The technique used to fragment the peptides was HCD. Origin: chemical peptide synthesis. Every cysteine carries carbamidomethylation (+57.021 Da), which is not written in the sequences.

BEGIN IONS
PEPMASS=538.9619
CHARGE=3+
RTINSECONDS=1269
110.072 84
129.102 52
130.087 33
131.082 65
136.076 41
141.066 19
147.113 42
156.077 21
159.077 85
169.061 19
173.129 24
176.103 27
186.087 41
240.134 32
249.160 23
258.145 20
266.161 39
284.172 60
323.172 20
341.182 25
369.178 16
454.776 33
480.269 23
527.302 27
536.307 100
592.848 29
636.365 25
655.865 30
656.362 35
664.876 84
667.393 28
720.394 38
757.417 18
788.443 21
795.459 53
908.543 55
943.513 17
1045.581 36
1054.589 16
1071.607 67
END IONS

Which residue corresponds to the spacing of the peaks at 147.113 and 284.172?
Observed 137.059, residue mass 137.059, matched to histidine (H).

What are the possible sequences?
TGQGSIYLQRVQHK, probability 99%

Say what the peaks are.
imm(H): 110.07
y1-H2O: 129.10
y1-NH3: 130.09
a2: 131.08
imm(Y): 136.08
b2-H2O: 141.07
y1: 147.11
b2: 159.08
internal GQ: 186.09
internal GSI-H2O: 240.13
internal GSI: 258.15
y2-H2O: 266.16
y2: 284.17
y7++: 454.78
y8++: 536.31
y9++: 592.85
y10++: 636.37
y11-H2O++: 655.87
y11-NH3++: 656.36
y11++: 664.88
y12-NH3++: 720.39
y13++: 757.42
y6: 795.46
y7: 908.54
y8-NH3: 1054.59
y8: 1071.61

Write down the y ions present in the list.
y1, y2, y6, y7, y8, y9, y10, y11 and y13.

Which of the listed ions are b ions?
b2.

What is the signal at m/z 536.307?
At m/z 536.307: y8++, corresponding to the last 8 residues (YLQRVQHK), charge 2+.

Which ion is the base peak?
For m/z 536.307, the assignment is y8++: the last 8 residues (YLQRVQHK), charge 2+.